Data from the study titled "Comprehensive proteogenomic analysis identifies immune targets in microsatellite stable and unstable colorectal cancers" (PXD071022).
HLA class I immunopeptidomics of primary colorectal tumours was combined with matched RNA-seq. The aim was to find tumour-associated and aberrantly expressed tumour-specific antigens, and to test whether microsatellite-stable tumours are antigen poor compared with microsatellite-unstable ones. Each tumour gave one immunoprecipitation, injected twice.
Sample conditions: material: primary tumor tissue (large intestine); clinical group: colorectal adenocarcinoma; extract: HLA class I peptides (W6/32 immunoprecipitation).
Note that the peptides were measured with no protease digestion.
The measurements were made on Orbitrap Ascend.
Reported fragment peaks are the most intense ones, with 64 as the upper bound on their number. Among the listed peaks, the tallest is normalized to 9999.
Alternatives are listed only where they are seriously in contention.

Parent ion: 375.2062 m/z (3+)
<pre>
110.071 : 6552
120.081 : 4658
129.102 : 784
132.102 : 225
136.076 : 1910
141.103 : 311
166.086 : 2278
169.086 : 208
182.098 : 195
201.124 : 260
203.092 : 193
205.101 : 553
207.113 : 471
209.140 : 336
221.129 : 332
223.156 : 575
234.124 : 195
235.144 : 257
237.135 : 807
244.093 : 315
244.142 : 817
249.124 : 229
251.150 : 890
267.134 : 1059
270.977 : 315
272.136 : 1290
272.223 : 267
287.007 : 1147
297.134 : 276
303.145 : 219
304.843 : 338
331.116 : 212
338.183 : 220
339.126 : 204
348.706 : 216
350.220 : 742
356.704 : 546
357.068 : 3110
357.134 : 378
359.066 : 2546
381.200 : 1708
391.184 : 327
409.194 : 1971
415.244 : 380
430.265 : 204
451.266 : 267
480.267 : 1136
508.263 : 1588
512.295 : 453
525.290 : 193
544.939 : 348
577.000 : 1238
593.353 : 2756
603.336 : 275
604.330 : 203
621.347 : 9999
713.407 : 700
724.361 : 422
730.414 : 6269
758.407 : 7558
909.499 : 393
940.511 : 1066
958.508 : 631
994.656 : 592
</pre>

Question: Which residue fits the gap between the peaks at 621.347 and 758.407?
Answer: The distance between the peaks is 137.060, which fits the residue mass of histidine (H), 137.059.

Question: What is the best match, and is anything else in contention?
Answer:
- RDHVLHVTF (99%)

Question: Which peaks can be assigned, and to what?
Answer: 110.071 [Imm-H], 120.081 [Imm-F], 166.086 [y(1)], 201.124 [int(VT)], 205.101 [b(3)++], 209.140 [int(HV-CO)], 223.156 [int(LH-CO)], 237.135 [int(HV)], 244.142 [a(2)], 249.124 [y(2)-H2O], 251.150 [int(LH)], 267.134 [y(2)], 272.136 [b(2)], 338.183 [int(HVT)], 350.220 [int(HVL)], 381.200 [a(3)], 391.184 [b(3)-H2O], 409.194 [b(3)], 451.266 [int(LHVT)], 480.267 [a(4)], 508.263 [b(4)], 593.353 [a(5)], 603.336 [b(5)-H2O], 621.347 [b(5)], 730.414 [a(6)], 758.407 [b(6)], 940.511 [b(8)-H2O]

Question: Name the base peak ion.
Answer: The annotation at m/z 621.347 is b(5), which stands for the first 5 residues (RDHVL), charge 1+.

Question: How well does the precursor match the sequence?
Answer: The mass error is +3.0 ppm, as the calculated m/z is 375.2051.